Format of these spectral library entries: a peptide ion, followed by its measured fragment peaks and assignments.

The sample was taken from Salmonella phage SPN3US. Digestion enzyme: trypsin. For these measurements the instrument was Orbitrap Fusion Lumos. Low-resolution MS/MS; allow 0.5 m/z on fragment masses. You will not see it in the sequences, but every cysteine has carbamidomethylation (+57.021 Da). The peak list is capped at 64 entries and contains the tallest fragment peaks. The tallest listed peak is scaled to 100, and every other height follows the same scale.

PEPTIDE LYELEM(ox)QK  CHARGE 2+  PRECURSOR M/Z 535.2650
110.3	17	?
128.3	12	?
129.2	19	?
130.1	9	?
136.2	76	imm(Y)
147.2	14	y1
169.3	8	?
175.2	14	?
185.2	9	?
186.2	7	?
187.3	8	?
201.3	9	?
217.2	12	?
225.2	8	?
229.2	9	?
243.2	9	?
245.2	8	?
246.2	8	?
249.2	100	a2
257.3	7	y2-H2O
258.2	10	y2-NH3
265.2	7	?
275.3	11	y2
276.3	8	?
277.3	32	b2
283.2	10	?
293.3	10	?
319.2	17	?
323.3	7	?
388.3	11	b3-H2O
405.2	7	y3-NH3
406.3	13	b3
422.4	19	y3
428.3	7	?
469.4	7	?
471.3	17	?
478.6	9	?
485.7	9	?
487.5	7	?
501.3	7	b4-H2O
517.4	27	?
518.4	12	?
526.3	30	precursor-H2O^2
527.0	14	?
551.3	17	y4
597.3	7	?
600.4	14	?
604.3	7	?
605.4	9	?
629.4	8	?
646.4	9	y5-H2O
664.4	30	y5
671.5	7	?
711.4	12	?
729.4	32	?
741.4	11	?
746.5	8	?
747.5	12	?
775.5	14	y6-H2O
793.5	62	y6
825.5	7	?
881.5	9	?
892.5	11	?
956.5	20	y7
ID confidence: 99%

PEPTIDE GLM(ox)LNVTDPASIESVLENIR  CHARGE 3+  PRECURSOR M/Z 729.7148
141.1	7	?
143.2	11	?
169.1	7	?
171.2	8	b2
173.1	17	?
175.2	7	y1
185.2	8	?
186.1	7	?
201.2	10	?
213.1	8	?
228.1	6	?
238.1	15	?
243.2	8	?
256.2	10	?
288.3	9	y2
318.1	27	b3
330.3	9	?
338.1	6	?
339.2	8	?
357.1	6	?
375.1	6	?
385.3	11	?
402.3	22	y3
403.3	7	y3 isotope
429.3	7	?
431.2	9	b4
470.1	10	?
471.2	7	?
479.3	6	?
480.2	6	?
498.4	17	?
514.3	12	?
528.3	9	b5-NH3
531.3	60	y4
532.3	15	y4 isotope
541.2	9	?
542.3	6	?
545.4	9	b5
568.4	7	?
615.4	7	?
616.4	6	?
627.4	13	b6-NH3 or y5-NH3
644.3	100	y5 or b6
645.4	28	?
648.2	6	?
655.4	7	y12-H2O^2
664.8	17	y12^2
713.5	7	?
743.5	18	y6
745.4	9	b7
799.4	7	?
830.4	60	y7
831.5	43	?
860.4	16	b8
861.4	10	b8 isotope
942.5	10	y8-NH3
959.5	46	y8
960.5	32	y8 isotope
1072.6	9	y9
1097.7	8	?
1116.4	7	?
1149.3	7	?
1159.8	11	y10
1160.5	9	?
ID confidence: 99%